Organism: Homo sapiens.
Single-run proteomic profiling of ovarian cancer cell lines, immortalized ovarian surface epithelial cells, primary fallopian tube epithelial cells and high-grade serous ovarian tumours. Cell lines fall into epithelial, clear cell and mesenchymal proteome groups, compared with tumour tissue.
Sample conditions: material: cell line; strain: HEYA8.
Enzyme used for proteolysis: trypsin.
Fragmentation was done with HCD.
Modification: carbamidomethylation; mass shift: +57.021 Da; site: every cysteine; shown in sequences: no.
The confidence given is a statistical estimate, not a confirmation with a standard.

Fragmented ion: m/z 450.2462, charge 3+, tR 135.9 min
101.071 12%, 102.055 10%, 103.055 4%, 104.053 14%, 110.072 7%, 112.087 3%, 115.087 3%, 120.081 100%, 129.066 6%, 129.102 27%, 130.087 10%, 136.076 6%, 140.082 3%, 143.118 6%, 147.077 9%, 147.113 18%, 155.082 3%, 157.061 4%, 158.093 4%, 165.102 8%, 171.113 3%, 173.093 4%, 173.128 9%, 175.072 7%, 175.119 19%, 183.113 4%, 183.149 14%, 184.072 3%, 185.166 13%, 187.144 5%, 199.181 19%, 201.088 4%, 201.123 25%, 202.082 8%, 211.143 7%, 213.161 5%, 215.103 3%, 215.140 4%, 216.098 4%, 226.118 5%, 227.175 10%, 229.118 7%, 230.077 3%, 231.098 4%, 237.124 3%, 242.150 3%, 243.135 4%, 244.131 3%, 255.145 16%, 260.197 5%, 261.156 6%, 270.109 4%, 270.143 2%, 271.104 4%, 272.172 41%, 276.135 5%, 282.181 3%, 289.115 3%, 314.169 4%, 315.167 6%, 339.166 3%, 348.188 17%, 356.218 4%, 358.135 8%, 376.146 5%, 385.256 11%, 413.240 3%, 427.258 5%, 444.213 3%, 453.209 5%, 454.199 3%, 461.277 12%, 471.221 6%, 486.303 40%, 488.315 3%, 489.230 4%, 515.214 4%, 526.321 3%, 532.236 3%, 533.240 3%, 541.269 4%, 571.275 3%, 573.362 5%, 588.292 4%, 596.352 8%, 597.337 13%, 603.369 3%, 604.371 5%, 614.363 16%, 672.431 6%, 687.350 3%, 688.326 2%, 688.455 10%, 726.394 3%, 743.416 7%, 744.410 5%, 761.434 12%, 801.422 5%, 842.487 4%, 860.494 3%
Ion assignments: 175.119 -> y1, 272.172 -> y2, 385.256 -> y3, 486.303 -> y4, 614.363 -> y5, 761.434 -> y6, 860.494 -> y7, 175.072 -> b2, 289.115 -> b3, 376.146 -> b4, 489.230 -> b5, 158.093 -> y1-NH3, 255.145 -> y2-NH3, 596.352 -> y5-H2O, 597.337 -> y5-NH3, 743.416 -> y6-H2O, 744.410 -> y6-NH3, 842.487 -> y7-H2O, 157.061 -> b2-H2O, 271.104 -> b3-H2O, 358.135 -> b4-H2O, 471.221 -> b5-H2O, 571.275 -> b6-NH3, 147.077 -> a2, 173.128 -> internal-SL-CO, 183.113 -> internal-SL-H2O, 183.149 -> internal-LP-CO, 184.072 -> internal-SN-H2O, 185.166 -> internal-LV-CO, 187.144 -> internal-TL-CO, 201.123 -> internal-SL, 202.082 -> internal-SN, 211.143 -> internal-LP, 213.161 -> internal-LV, 215.140 -> internal-TL, 276.135 -> internal-FQ, 315.167 -> internal-NSL, 101.071 -> imm. Q, 112.087 -> imm. R-NH3, 120.081 -> imm. F
Assignment: SSNSLVFQTLPR [secure, 99%]
Molecular formula: C59H97N17O19
Theoretical neutral mass: 1347.7147 Da
Mass error: +1.6 ppm
Explained intensity: 58%
Bonds covered: 10 of 11
From protein: Ribonucleases P/MRP protein subunit POP1 (POP1, Q99575)
Location: 126-137
Species: Homo sapiens
Observed mass: 1347.717 Da
Residues the ladder does not order: none